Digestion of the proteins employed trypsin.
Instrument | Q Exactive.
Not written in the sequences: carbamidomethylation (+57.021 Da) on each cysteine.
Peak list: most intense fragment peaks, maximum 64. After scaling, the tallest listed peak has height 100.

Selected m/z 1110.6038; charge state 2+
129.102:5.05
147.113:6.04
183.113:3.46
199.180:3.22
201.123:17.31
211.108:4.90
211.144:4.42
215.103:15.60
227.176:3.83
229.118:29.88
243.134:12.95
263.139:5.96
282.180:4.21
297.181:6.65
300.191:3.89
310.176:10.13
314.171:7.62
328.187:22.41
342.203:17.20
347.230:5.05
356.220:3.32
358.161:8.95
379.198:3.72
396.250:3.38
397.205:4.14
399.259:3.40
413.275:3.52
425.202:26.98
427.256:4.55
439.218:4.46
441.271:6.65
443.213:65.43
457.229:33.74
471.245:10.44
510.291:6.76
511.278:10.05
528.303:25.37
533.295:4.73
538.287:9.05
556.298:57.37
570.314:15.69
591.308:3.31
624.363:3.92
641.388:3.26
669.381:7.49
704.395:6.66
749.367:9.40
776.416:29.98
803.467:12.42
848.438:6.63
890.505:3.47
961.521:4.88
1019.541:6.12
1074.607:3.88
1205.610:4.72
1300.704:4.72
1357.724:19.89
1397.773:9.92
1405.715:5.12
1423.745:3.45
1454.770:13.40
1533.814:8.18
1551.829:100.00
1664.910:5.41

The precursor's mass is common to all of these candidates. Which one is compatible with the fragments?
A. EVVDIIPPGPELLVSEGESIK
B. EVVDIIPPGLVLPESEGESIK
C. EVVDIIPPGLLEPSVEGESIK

A (EVVDIIPPGPELLVSEGESIK). Matched ions (b and y): 18 for A, 15 for B and 15 for C.

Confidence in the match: 99%
Fragment matches: 129.102 = y1-H2O; 147.113 = y1; 199.180 = int(II-CO); 201.123 = a2; 211.108 = b2-H2O; 211.144 = int(IP); 215.103 = int(VD); 227.176 = int(II); 229.118 = b2; 243.134 = int(EL); 300.191 = a3; 310.176 = b3-H2O; 314.171 = int(VVD); 328.187 = b3; 342.203 = int(DII); 347.230 = y3; 356.220 = int(ELL); 413.275 = int(LLVS); 425.202 = b4-H2O; 427.256 = int(VVDI); 441.271 = int(VDII); 443.213 = b4; 528.303 = a5; 533.295 = y5; 538.287 = b5-H2O; 556.298 = b5; 641.388 = a6; 669.381 = b6; 749.367 = y7; 776.416 = y15++; 848.438 = y8; 961.521 = y9; 1074.607 = y10; 1300.704 = y12; 1357.724 = y13; 1454.770 = y14; 1533.814 = y15-H2O; 1551.829 = y15; 1664.910 = y16